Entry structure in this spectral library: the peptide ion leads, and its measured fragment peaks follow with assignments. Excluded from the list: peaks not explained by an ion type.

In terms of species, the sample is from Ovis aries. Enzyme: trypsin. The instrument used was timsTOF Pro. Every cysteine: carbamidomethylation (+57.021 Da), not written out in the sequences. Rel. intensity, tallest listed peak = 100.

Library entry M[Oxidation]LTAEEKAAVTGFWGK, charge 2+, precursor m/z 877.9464
1) {373.187, 31.10} y3-17
2) {537.277, 40.25} y4
3) {562.247, 33.55} b5
4) {594.292, 99.41} y5
5) {691.293, 96.34} b6
6) {695.352, 93.91} y6
7) {747.888, 88.42} y14(2+)
8) {795.429, 32.93} y15-18(2+)
9) {847.434, 91.49} y8-18
10) {865.470, 34.14} y8
11) {936.484, 100.00} y9
12) {1365.659, 48.79} b13
13) {1393.703, 31.72} y13
14) {1494.742, 34.76} y14
Confidence: confident

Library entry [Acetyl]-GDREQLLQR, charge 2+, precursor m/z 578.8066
1) {303.179, 42.63} y2
2) {416.261, 12.18} y3
3) {471.777, 100.00} y7(2+)
4) {483.182, 54.80} b4-17
5) {529.346, 56.23} y4
6) {570.292, 14.52} precursor-17(2+)
7) {611.243, 14.52} b5-17
8) {628.271, 45.67} b5
9) {657.411, 31.39} y5
10) {724.328, 22.72} b6-17
11) {741.356, 63.73} b6
12) {786.443, 35.61} y6
13) {837.404, 16.87} b7-17
14) {854.443, 44.75} b7
15) {954.500, 12.18} a8
16) {982.492, 21.54} b8
Confidence: confident